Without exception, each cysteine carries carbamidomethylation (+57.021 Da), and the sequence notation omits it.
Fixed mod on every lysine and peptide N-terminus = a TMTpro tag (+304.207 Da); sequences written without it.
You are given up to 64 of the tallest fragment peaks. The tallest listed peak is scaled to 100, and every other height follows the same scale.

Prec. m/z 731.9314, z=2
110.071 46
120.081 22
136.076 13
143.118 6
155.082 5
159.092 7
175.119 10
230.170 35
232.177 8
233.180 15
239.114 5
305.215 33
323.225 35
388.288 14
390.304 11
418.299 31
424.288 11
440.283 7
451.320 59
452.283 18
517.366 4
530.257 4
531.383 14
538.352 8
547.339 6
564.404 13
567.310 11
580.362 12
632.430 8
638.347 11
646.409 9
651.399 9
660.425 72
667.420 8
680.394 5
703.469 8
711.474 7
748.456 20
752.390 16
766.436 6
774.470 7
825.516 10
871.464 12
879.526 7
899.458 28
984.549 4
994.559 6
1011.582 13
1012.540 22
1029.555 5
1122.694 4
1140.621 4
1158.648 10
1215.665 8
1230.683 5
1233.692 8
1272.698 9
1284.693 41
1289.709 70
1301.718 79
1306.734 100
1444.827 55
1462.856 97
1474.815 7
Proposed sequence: FGENFIK
Est. probability: 99%
Modifications: only the fixed ones; Elemental formula: C57[13C]14H109N11[15N]4O17; Theoretical neutral mass: 1461.8477 Da; Intensity explained: 31%; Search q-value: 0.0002; Protein's organism: Rattus norvegicus; Observed mass: 1461.848 Da
Assignments: y1 451.320; y2 564.404; y3 711.474; y4 825.516; y6 1011.582; b1 452.283; b3 638.347; b4 752.390; b5 899.458; b6 1012.540; y6-NH3 994.559; a1 424.288; a5 871.464; a6 984.549; parent 1462.856; immonium F 120.081; intact tag 305.215

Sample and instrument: The sample was taken from Rattus norvegicus. Experimental condition: material: hippocampus; time: young adult (8 weeks old at start); tmt mix: ethanol gavage and water gavage rats; fraction: 12. Digestion of the proteins employed trypsin. Acquisition was done on Q Exactive HF.